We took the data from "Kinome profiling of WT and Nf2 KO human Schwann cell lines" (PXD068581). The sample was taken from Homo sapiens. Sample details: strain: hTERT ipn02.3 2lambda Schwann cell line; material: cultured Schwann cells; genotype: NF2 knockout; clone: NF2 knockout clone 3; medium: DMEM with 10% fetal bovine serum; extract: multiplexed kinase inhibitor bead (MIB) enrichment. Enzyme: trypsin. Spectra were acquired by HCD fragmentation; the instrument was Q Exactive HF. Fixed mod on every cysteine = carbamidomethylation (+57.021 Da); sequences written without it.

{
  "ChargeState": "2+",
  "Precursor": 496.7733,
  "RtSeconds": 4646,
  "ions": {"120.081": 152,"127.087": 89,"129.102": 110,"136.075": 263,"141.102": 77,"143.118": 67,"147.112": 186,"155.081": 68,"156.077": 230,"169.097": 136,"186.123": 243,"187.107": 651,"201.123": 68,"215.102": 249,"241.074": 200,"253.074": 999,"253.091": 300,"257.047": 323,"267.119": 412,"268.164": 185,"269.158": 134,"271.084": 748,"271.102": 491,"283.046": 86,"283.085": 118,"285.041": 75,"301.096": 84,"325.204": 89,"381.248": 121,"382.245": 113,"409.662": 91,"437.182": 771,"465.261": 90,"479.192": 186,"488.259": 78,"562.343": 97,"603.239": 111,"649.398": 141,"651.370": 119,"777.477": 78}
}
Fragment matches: y1 at 156.077; y2 at 269.158; y3 at 382.245; y6 at 649.398; y6 2+ at 325.204; b2 at 215.102; a2 at 187.107; precursor-NH3 2+ at 488.259
Best candidate: DVEPGILLH [likely, 80%]